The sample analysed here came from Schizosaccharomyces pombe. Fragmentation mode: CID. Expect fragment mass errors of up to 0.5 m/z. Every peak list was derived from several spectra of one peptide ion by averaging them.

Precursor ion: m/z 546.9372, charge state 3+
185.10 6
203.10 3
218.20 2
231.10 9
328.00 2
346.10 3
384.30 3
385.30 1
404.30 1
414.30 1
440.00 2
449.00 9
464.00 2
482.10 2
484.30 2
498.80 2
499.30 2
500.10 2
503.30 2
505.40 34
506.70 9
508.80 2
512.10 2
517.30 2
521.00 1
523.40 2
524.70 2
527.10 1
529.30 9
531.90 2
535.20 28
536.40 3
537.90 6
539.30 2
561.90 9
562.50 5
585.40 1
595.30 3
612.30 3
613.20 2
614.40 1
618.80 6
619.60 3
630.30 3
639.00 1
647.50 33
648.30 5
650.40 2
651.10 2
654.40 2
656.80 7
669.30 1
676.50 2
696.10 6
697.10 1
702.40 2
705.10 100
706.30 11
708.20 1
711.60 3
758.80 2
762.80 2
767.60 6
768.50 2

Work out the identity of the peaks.
218.20 → y2
231.10 → b2
346.10 → b3
384.30 → y7 2+
449.00 → y8 2+
505.40 → y9 2+
517.30 → b5
561.90 → y10 2+
612.30 → b6-H2O
630.30 → b6
647.50 → y12 2+
705.10 → y13 2+
711.60 → b13 2+
767.60 → y7
768.50 → y7 M+1

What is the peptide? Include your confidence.
- DDDGNIIEIIHGEAK 0.99

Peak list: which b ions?
b2, b3, b5, b6 and b13.

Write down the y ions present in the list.
y2, y7, y8, y9, y10, y12 and y13.

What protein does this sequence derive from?
Nucleolar protein 16 (nop16, Q9Y7Z1), residues 104 to 118.

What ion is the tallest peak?
The ion at m/z 705.10 is y13 2+, corresponding to the last 13 residues (DGNIIEIIHGEAK), charge 2+.